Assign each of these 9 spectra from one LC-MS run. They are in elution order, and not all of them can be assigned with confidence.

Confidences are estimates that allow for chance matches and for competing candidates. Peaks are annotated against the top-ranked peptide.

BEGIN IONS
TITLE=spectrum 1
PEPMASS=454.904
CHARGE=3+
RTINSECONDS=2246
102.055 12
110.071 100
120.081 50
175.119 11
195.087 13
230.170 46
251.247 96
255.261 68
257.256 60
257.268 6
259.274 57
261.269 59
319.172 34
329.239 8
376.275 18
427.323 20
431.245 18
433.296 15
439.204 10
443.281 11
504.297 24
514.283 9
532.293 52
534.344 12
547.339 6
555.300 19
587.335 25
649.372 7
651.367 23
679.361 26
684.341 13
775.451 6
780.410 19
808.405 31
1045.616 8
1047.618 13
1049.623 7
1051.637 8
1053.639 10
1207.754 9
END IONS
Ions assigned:
| m/z | ion |
|---|---|
| 175.119 | y1 +R |
| 319.172 | y3 +GS |
| 555.300 | y5 +VH |
| 684.341 | y6 +E |
| 431.245 | b3 +(+229.16)-SGG |
| 532.293 | b4 +T |
| 679.361 | b5 +F |
| 808.405 | b6 +E |
| 439.204 | y4-NH3 |
| 514.283 | b4-H2O |
| 504.297 | a4 |
| 651.367 | a5 |
| 780.410 | a6 |
| 102.055 | E immonium |
| 110.071 | H immonium |
| 120.081 | F immonium |
| 230.170 | cleaved tag |
Peptide candidates: {"(+229.16)-SGGTFEVHGSR": 0.99}

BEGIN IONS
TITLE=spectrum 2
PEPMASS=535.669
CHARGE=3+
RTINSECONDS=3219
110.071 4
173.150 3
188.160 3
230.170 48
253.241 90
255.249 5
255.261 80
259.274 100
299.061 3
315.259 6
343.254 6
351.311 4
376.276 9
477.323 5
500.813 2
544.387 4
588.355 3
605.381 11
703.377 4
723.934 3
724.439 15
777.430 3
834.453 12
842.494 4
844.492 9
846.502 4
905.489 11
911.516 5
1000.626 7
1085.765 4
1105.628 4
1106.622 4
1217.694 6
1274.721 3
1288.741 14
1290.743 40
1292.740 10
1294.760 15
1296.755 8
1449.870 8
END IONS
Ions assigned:
| m/z | ion |
|---|---|
| 376.276 | y1 +K(+229.16) |
| 477.323 | y2 +T |
| 605.381 | y3 +Q |
| 777.430 | y5 +GD |
| 834.453 | y6 +G |
| 905.489 | y7 +A |
| 343.254 | b1 +(+229.16)-I |
| 1000.626 | b6 |
| 500.813 | b6++ |
| 588.355 | y3-NH3 |
| 703.377 | y4-NH3 |
| 315.259 | a1 |
| 230.170 | cleaved tag |
Peptide candidates: {"(+229.16)-IK(+229.16)AGGDQTK(+229.16)": 0.90}

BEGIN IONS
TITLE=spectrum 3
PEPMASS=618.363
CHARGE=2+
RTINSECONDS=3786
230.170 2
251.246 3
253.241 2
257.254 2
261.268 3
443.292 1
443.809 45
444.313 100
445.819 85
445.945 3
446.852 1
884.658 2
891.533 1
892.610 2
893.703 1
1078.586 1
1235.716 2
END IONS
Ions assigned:
| m/z | ion |
|---|---|
| 1235.716 | parent |
| 230.170 | cleaved tag |
Peptide candidates: {"(+229.16)-GQVSMQK(+229.16)": 0.60, "something unlisted": 0.40}

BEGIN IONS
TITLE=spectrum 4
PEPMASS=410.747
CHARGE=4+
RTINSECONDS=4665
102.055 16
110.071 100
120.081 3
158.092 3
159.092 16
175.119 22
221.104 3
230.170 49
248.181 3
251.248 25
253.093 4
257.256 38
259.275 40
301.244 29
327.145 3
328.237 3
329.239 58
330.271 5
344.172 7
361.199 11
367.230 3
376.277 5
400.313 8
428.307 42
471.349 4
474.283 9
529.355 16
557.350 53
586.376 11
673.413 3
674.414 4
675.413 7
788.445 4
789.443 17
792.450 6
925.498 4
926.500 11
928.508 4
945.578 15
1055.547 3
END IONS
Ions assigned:
| m/z | ion |
|---|---|
| 175.119 | y1 +R |
| 361.199 | y2 +W |
| 474.283 | y3 +L |
| 329.239 | b1 +(+229.16)-V |
| 428.307 | b2 +V |
| 557.350 | b3 +E |
| 158.092 | y1-NH3 |
| 344.172 | y2-NH3 |
| 301.244 | a1 |
| 400.313 | a2 |
| 529.355 | a3 |
| 253.093 | int HD |
| 471.349 | int K(+229.16)L |
| 586.376 | int DK(+229.16)L |
| 102.055 | E immonium |
| 110.071 | H immonium |
| 159.092 | W immonium |
| 230.170 | cleaved tag |
Peptide candidates: {"(+229.16)-VVEHDK(+229.16)LWR": 0.99}

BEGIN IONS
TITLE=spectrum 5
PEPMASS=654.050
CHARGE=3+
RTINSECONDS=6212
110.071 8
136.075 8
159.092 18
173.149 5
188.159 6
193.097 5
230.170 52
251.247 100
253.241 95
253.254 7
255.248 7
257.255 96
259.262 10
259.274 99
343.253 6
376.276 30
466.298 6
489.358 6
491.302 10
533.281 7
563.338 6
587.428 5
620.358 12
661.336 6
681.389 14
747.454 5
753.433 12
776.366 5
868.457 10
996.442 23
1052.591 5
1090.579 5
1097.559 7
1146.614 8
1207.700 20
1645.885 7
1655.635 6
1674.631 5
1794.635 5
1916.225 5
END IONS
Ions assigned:
| m/z | ion |
|---|---|
| 376.276 | y1 +K(+229.16) |
| 491.302 | y2 +D |
| 753.433 | y4 +VY |
| 868.457 | y5 +D |
| 1097.559 | y7 +TQ |
| 587.428 | b1 +(+229.16)-K(+229.16) |
| 1207.700 | b6 |
| 136.075 | Y immonium |
| 230.170 | cleaved tag |
Peptide candidates: {"(+229.16)-K(+229.16)YLTQDVYDK(+229.16)": 0.70, "(+229.16)-K(+229.16)YITQDVYDK(+229.16)": 0.15}
These differ only by I and L, which have the same mass.

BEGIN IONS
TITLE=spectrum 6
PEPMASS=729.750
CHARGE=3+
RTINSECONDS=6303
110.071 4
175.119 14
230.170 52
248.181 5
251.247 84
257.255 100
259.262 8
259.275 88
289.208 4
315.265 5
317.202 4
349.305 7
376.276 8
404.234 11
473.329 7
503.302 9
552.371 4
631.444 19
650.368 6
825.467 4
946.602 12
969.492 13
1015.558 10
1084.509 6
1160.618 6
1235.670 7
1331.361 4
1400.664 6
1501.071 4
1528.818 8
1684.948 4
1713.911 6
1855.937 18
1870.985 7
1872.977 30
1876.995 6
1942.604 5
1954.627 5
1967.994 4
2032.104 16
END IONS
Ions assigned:
| m/z | ion |
|---|---|
| 175.119 | y1 +R |
| 631.444 | y3 +K(+229.16)V |
| 552.371 | y5++ +K(+229.16)D |
| 1684.948 | y10 |
| 317.202 | b1 +(+229.16)-S |
| 404.234 | b2 +S |
| 503.302 | b3 +V |
| 650.368 | b4 +F |
| 969.492 | b7 +GFD |
| 1084.509 | b8 +D |
| 289.208 | a1 |
| 230.170 | cleaved tag |
Peptide candidates: {"(+229.16)-SSVFGFDDK(+229.16)DK(+229.16)VR": 0.99}

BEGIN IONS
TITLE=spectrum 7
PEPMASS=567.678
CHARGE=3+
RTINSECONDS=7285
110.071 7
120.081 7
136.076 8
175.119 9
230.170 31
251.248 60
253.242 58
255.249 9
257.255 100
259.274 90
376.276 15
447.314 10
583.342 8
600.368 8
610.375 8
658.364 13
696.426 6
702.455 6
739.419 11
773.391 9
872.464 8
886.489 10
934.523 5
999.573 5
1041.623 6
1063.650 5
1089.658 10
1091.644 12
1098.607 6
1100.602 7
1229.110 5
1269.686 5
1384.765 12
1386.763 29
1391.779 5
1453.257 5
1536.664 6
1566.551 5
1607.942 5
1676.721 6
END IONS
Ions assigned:
| m/z | ion |
|---|---|
| 376.276 | y1 +K(+229.16) |
| 447.314 | y2 +A |
| 610.375 | y3 +Y |
| 739.419 | y4 +E |
| 886.489 | y5 +F |
| 999.573 | y6 +L |
| 702.455 | b2 +(+229.16)-K(+229.16)D |
| 1091.644 | b5 +LFE |
| 1063.650 | a5 |
| 120.081 | F immonium |
| 136.076 | Y immonium |
| 230.170 | cleaved tag |
Peptide candidates: {"(+229.16)-K(+229.16)DLFEYAK(+229.16)": 0.90}
Probably co-isolated: (+229.16)-RVDILVDVANQAR, charge 3, m/z 566.67; its peaks: y1 175.119, b3 600.368, y6 658.364, y7 773.391, y8 872.464

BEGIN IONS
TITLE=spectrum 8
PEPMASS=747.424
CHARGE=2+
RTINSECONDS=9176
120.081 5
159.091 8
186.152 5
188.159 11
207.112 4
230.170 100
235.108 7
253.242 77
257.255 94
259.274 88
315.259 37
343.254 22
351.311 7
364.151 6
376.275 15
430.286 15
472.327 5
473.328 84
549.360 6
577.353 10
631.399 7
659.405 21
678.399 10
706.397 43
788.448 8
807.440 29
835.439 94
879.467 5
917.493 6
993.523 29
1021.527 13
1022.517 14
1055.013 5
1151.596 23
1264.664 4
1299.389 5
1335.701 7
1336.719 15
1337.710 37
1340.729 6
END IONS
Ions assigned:
| m/z | ion |
|---|---|
| 376.275 | y1 +K(+229.16) |
| 473.328 | y2 +P |
| 659.405 | y3 +W |
| 788.448 | y4 +E |
| 917.493 | y5 +E |
| 1151.596 | y7 +SF |
| 343.254 | b1 +(+229.16)-I |
| 430.286 | b2 +S |
| 577.353 | b3 +F |
| 706.397 | b4 +E |
| 835.439 | b5 +E |
| 1021.527 | b6 +W |
| 315.259 | a1 |
| 549.360 | a3 |
| 678.399 | a4 |
| 807.440 | a5 |
| 993.523 | a6 |
| 207.112 | int SF-CO |
| 235.108 | int SF |
| 364.151 | int SFE |
| 120.081 | F immonium |
| 159.091 | W immonium |
| 230.170 | cleaved tag |
Peptide candidates: {"(+229.16)-ISFEEWPK(+229.16)": 0.99}

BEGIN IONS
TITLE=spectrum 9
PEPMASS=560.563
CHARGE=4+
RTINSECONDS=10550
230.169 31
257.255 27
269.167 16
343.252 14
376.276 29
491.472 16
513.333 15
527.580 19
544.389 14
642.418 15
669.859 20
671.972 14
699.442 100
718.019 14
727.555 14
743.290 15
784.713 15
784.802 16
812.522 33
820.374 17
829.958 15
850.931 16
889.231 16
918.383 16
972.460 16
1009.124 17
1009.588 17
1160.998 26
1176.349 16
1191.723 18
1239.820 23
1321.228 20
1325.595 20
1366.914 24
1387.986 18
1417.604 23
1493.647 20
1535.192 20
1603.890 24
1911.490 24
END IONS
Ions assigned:
| m/z | ion |
|---|---|
| 376.276 | y1 +K(+229.16) |
| 513.333 | y2 +H |
| 343.252 | b1 +(+229.16)-I |
| 642.418 | b3 +WL |
| 699.442 | b4 +G |
| 812.522 | b5 +L |
| 230.169 | cleaved tag |
Peptide candidates: {"(+229.16)-IWLGLVNEEQEWHK(+229.16)": 0.90}

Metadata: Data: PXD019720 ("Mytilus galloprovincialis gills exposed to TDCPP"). The biological material was derived from Mytilus galloprovincialis. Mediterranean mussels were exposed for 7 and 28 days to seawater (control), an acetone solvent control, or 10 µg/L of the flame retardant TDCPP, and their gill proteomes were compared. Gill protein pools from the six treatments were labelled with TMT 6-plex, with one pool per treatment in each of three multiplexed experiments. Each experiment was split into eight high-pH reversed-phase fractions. Gill proteins extracted in urea/thiourea/CHAPS, pooled (4 gills), acetone-precipitated, reduced, alkylated, trypsin-digested, TMT6plex-labelled, high-pH reversed-phase fractionated (8 fractions); nanoLC-MS/MS on an LTQ Orbitrap Elite. The sample: run type: fraction series; material: gills; mixed conditions: control, solvent control (acetone) and TDCPP 10 µg/L at 7 and 28 days; extract: high pH reversed-phase peptide fraction; fraction: fraction 6. The peptides result from digestion with trypsin. Which instrument? LTQ Orbitrap Elite.